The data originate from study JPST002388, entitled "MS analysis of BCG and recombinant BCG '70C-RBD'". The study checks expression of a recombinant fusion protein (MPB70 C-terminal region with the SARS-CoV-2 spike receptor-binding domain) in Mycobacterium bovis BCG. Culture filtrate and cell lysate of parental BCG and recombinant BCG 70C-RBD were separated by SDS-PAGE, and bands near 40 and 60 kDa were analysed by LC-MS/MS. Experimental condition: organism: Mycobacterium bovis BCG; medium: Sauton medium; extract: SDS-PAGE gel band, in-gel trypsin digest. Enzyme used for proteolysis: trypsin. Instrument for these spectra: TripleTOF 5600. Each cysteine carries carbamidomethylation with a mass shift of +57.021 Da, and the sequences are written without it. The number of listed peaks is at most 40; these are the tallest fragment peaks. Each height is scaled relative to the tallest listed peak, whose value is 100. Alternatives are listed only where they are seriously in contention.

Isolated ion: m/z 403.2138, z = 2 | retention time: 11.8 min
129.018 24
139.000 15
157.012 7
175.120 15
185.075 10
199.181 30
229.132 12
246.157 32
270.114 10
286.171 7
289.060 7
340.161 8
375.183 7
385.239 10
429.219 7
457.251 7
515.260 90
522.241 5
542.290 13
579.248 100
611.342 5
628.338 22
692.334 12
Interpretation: IIGM(ox)EAR (secure)
Modifications: oxidation on M4 | Monoisotopic mass: 804.4164 Da | Mass error: -4.1 ppm | Backbone bonds with an ion: 5 of 6 | Observed mass: 804.413 Da | Order not shown by the fragments: M4-E5
Assignments:
175.12  y1+
199.18  a2+
229.13  y2-NH3+
246.16  y2+
515.26  y5-CH4SO+
522.24  y4+
579.25  y5+
692.33  y6+